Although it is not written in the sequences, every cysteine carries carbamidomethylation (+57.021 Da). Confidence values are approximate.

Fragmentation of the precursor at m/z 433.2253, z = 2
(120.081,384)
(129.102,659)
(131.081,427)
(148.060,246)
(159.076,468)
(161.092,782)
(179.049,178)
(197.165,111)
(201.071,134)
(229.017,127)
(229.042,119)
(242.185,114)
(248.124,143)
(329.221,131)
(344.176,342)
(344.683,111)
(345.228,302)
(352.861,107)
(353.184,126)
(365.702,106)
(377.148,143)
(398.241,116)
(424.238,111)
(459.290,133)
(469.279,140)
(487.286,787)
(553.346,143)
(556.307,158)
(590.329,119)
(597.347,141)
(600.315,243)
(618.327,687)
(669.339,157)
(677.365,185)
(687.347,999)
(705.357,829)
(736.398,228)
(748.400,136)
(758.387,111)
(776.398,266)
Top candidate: KLSSAMSAA, confident
Modified residues: none
Elemental formula: C35H64N10O13S
Theoretical neutral mass: 864.4375 Da
Intensity explained: 68%
Species: Homo sapiens
Measured neutral mass: 864.436 Da
Residues the ladder does not order: K1-L2, S4-A5
Annotated peaks: internal SA-CO at 131.081 | internal SA at 159.076 | y2 at 161.092 | b2 at 242.185 | y3 at 248.124 | b3 at 329.221 | b7-H2O++ at 344.176 | b7++ at 353.184 | internal SSAM at 377.148 | b4-H2O at 398.241 | a5 at 459.290 | b5-H2O at 469.279 | b5 at 487.286 | a6 at 590.329 | b6-H2O at 600.315 | b6 at 618.327 | a7 at 677.365 | b7-H2O at 687.347 | b7 at 705.357 | a8 at 748.400 | b8-H2O at 758.387 | b8 at 776.398

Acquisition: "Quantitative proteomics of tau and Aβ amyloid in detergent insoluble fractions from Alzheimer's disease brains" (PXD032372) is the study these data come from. Sample species: Homo sapiens. Recorded for this sample: material: frontal cortex; clinical group: Alzheimer's disease. The proteins had been digested by Lys-N. Recorded with HCD fragmentation (instrument: Orbitrap Eclipse).